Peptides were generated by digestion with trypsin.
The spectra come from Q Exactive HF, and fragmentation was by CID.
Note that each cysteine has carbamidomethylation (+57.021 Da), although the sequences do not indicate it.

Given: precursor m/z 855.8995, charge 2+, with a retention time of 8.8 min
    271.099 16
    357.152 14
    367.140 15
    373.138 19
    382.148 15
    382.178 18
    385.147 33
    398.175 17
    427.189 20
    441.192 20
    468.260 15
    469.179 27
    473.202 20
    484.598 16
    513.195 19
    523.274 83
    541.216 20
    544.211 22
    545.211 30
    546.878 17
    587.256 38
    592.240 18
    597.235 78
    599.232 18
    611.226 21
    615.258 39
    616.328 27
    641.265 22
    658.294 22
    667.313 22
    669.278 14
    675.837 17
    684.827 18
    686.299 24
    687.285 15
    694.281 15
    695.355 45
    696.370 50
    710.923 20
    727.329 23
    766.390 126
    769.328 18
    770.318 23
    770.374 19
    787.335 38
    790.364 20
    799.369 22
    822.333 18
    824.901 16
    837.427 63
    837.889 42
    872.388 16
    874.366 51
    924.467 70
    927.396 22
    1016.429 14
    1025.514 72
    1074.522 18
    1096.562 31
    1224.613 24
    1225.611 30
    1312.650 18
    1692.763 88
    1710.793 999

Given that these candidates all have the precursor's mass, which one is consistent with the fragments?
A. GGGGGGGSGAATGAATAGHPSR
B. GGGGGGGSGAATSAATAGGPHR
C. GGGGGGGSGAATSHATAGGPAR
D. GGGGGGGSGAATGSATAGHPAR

B (GGGGGGGSGAATSAATAGGPHR). Number of matched b and y ions: 10 for A, 16 for B, 12 for C and 10 for D.

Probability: 0.99
Ion assignments: 382.15: b7-H2O, 469.18: b8-H2O, 523.27: y5, 544.21: b9, 587.26: a10, 597.24: b10-H2O, 615.26: b10, 658.29: a11, 675.84: y16-H2O²⁺, 684.83: y16²⁺, 686.30: b11, 695.36: y7, 766.39: y8, 769.33: b12-H2O, 770.37: y19²⁺, 787.34: b12, 790.36: y20-NH3²⁺, 837.43: y9, 874.37: b13, 924.47: y10, 927.40: b14-H2O, 1016.43: b15, 1025.51: y11, 1096.56: y12, 1224.61: y14, 1225.61: y14 13C, 1710.79: parent